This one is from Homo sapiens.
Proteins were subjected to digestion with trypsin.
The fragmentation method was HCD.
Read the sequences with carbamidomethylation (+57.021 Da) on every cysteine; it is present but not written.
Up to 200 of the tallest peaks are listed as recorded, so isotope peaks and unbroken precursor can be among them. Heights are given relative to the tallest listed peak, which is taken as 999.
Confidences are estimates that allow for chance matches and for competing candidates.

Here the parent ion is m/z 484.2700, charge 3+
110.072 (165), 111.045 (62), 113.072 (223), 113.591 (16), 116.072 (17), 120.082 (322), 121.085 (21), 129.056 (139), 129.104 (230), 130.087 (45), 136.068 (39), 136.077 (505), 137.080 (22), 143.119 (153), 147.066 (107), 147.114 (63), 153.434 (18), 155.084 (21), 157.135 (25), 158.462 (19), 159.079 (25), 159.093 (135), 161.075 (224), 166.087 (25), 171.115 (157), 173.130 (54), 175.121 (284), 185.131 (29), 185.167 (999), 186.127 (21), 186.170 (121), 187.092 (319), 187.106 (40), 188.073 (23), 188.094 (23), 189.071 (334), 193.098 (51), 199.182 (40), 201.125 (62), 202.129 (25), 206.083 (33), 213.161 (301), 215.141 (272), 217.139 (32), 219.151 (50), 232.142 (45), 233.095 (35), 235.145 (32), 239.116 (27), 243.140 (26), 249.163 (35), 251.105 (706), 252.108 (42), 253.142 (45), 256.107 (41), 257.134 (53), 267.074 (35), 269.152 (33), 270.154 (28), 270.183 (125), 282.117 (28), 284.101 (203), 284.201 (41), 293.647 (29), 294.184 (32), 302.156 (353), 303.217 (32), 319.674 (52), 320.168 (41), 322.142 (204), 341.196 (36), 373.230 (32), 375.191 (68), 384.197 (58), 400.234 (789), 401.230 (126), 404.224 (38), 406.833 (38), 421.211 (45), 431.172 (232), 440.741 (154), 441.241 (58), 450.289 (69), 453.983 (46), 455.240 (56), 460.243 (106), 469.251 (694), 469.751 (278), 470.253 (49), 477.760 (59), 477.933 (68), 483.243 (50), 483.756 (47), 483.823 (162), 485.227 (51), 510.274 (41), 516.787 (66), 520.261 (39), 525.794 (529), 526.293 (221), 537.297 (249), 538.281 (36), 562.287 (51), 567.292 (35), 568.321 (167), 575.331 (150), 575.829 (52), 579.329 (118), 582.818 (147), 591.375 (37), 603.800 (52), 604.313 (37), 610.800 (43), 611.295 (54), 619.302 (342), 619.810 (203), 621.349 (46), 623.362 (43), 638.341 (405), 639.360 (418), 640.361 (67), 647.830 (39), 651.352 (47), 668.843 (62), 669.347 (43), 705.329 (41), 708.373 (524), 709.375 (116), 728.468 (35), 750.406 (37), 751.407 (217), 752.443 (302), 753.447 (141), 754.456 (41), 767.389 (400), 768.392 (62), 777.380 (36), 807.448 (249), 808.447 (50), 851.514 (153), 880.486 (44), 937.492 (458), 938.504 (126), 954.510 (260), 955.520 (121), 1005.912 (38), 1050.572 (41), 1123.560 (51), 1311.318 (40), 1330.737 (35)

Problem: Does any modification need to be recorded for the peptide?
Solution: Modifications to report: none.

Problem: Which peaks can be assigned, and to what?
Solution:
* 400.234 = y4
* 469.251 = y9 2+
* 525.794 = y10 2+
* 937.492 = y9
* 638.341 = y6
* 767.389 = y7
* 302.156 = b3
* 189.071 = b2
* 175.121 = y1
* 469.751 = y9 2+ M+1
* 537.297 = y5
* 161.075 = a2
* 526.293 = y10 2+ M+1
* 110.072 = immonium H
* 440.741 = y8 2+
* 575.331 = y11 2+
* 401.230 = b4
* 938.504 = y9 M+1
* 270.183 = int VIG
* 460.243 = y9-H2O 2+
* 375.191 = y7-H2O 2+
* 516.787 = y10-H2O 2+
* 768.392 = y7 M+1
* 441.241 = y8 2+ M+1
* 384.197 = y7 2+
* 319.674 = y6 2+
* 575.829 = y11 2+ M+1
* 470.253 = y9 2+ M+2
* 232.142 = y2
* 623.362 = y12-NH3 2+
* 1050.572 = y10
* 284.201 = int IGL
* 269.152 = y5 2+
* 373.230 = a4

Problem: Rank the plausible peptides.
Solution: GMIVIGLETHPAGR
ID confidence: 99%

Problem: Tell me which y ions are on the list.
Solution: y1, y2, y4, y5, y6, y7, y8, y9, y10 and y11.

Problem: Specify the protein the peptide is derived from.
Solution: 5-taurinomethyluridine-[tRNA] synthase subunit MTO1, mitochondrial (MTO1, Q9Y2Z2), residues 199 to 212.

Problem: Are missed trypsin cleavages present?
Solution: None.

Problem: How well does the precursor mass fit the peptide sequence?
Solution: The mass error is +8.2 ppm, as the calculated m/z is 484.2660.